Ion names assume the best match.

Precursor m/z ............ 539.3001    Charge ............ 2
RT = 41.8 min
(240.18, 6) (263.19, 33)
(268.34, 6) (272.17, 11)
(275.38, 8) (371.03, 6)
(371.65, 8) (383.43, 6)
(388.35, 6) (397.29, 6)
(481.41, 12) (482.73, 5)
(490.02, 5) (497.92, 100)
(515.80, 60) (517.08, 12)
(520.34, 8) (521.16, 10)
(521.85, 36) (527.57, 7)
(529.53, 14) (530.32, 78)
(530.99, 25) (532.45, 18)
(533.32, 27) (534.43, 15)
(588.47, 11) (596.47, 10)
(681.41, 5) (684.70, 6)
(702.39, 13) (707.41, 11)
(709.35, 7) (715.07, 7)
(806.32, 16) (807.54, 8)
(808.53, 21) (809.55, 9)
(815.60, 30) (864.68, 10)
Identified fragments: 275.38 -> y3, 388.35 -> y4, 588.47 -> y6, 702.39 -> y7, 815.60 -> y8, 263.19 -> b2, 530.32 -> precursor-H2O++
Sequence: FDLNTVIAGK, 0.50; else DM[+15.9949]LNLVTKK, 0.50

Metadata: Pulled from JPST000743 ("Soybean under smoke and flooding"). Experimental condition: organism: Glycine max. Enzyme used for proteolysis: trypsin. Measurements were performed with LTQ Orbitrap as the instrument. Fragment m/z values are accurate only to about 0.5.